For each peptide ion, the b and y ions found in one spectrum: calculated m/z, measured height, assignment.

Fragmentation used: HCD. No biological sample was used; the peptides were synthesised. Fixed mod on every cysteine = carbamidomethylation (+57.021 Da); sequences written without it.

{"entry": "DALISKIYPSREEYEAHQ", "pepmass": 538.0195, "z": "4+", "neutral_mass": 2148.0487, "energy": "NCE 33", "peakList": {"147.076": [82, "y1"], "187.071": [75, "b2"], "284.135": [34, "y2"], "300.155": [36, "b3"], "355.172": [18, "y3"], "413.239": [9, "b4"], "415.855": [13, "y10(3+)"], "470.209": [3, "y11(3+)"], "484.215": [3, "y4"], "500.271": [5, "b5"], "501.287": [2, "b9(2+)"], "550.602": [17, "y13(3+)"], "574.752": [6, "y9(2+)"], "579.613": [37, "y14(3+)"], "617.307": [46, "y15(3+)"], "623.278": [100, "y10(2+)"], "647.278": [2, "y5"], "655.002": [36, "y16(3+)"], "678.681": [3, "y17(3+)"], "704.810": [56, "y11(2+)"], "741.451": [14, "b7"], "761.352": [47, "y12(2+)"], "825.400": [9, "y13(2+)"], "868.916": [31, "y14(2+)"], "1245.549": [3, "y10"]}}

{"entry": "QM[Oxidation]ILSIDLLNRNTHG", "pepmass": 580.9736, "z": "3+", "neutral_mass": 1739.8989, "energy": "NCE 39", "peakList": {"213.098": [100, "y2"], "276.101": [53, "b2"], "462.754": [61, "y8(2+)"], "520.268": [26, "y9(2+)"], "620.326": [89, "y11(2+)"], "676.868": [38, "y12(2+)"], "698.333": [100, "y6"], "733.410": [48, "y13(2+)"], "811.417": [99, "y7"], "924.501": [63, "y8"], "1039.528": [90, "y9"], "1152.612": [18, "y10"], "1239.644": [36, "y11"]}}

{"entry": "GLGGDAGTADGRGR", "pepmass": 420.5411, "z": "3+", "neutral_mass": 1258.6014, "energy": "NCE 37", "peakList": {"171.113": [28, "b2"], "175.119": [16, "y1"], "194.624": [1, "y3(2+)"], "223.135": [97, "y4(2+)"], "228.134": [4, "b3"], "232.140": [12, "y2"], "280.649": [11, "y5(2+)"], "316.167": [9, "y6(2+)"], "366.691": [9, "y7(2+)"], "395.202": [26, "y8(2+)"], "430.720": [100, "y9(2+)"], "445.263": [24, "y4"], "488.234": [10, "y10(2+)"], "516.745": [11, "y11(2+)"], "528.241": [1, "b7"], "543.252": [26, "b13(2+)"], "545.255": [78, "y12(2+)"], "560.290": [5, "y5"], "631.327": [3, "y6"], "789.396": [3, "y8"]}}

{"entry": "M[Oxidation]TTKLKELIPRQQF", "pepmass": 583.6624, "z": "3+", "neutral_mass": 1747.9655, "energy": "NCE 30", "peakList": {"166.086": [6, "y1"], "249.090": [6, "b2"], "338.182": [11, "y5(2+)"], "350.138": [1, "b3"], "360.210": [1, "b6(2+)"], "394.724": [1, "y6(2+)"], "424.731": [3, "b7(2+)"], "478.233": [1, "b4"], "481.273": [9, "b8(2+)"], "537.815": [10, "b9(2+)"], "579.835": [1, "y9(2+)"], "591.317": [3, "b5"], "636.377": [1, "y10(2+)"], "675.357": [100, "y5"], "700.425": [1, "y11(2+)"], "719.412": [3, "b6"], "728.421": [1, "b12(2+)"], "750.948": [5, "y12(2+)"], "788.441": [10, "y6"], "792.451": [4, "b13(2+)"], "801.472": [3, "y13(2+)"], "848.455": [2, "b7"], "901.525": [6, "y7"], "961.539": [4, "b8"], "1030.568": [2, "y8"], "1074.623": [2, "b9"]}}

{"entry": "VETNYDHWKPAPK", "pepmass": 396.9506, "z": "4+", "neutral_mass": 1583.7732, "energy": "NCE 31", "peakList": {"147.113": [24, "y1"], "206.631": [9, "y4(2+)"], "229.118": [29, "b2"], "244.166": [100, "y2"], "315.203": [11, "y3"], "330.166": [3, "b3"], "363.719": [4, "y6(2+)"], "412.255": [61, "y4"], "432.248": [43, "y7(2+)"], "489.761": [13, "y8(2+)"], "540.350": [18, "y5"], "571.293": [10, "y9(2+)"], "628.315": [10, "y10(2+)"], "726.430": [34, "y6"], "743.360": [4, "y12(2+)"], "863.489": [5, "y7"], "978.516": [6, "y8"]}}

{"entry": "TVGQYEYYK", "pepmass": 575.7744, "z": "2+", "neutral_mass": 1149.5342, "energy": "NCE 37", "peakList": {"147.113": [40, "y1"], "201.123": [71, "b2"], "258.145": [6, "b3"], "310.176": [72, "y2"], "473.239": [80, "y3"], "602.282": [32, "y4"], "765.345": [42, "y5"], "893.404": [5, "y6"], "950.425": [100, "y7"], "1049.494": [3, "y8"]}}

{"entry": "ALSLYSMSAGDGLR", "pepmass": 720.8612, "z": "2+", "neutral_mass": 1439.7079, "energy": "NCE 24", "peakList": {"175.119": [4, "y1"], "185.128": [17, "b2"], "272.160": [24, "b3"], "288.203": [1, "y2"], "345.224": [11, "y3"], "385.245": [12, "b4"], "460.251": [5, "y4"], "517.273": [24, "y5"], "528.743": [7, "y10(2+)"], "548.308": [11, "b5"], "585.285": [7, "y11(2+)"], "588.310": [21, "y6"], "628.801": [7, "y12(2+)"], "635.340": [4, "b6"], "675.342": [49, "y7"], "685.343": [2, "y13(2+)"], "766.380": [2, "b7"], "806.383": [33, "y8"], "853.412": [2, "b8"], "893.415": [100, "y9"], "924.450": [1, "b9"], "981.471": [1, "b10"], "1056.478": [79, "y10"], "1096.498": [1, "b11"], "1169.562": [12, "y11"], "1256.594": [21, "y12"], "1266.604": [1, "b13"]}}

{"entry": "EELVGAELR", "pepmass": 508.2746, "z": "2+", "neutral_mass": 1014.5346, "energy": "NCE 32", "peakList": {"175.119": [6, "y1"], "259.092": [26, "b2"], "288.203": [13, "y2"], "322.690": [1, "y6(2+)"], "372.177": [8, "b3"], "417.246": [5, "y3"], "471.245": [1, "b4"], "488.283": [7, "y4"], "545.304": [100, "y5"], "644.373": [41, "y6"], "757.457": [26, "y7"], "886.499": [1, "y8"]}}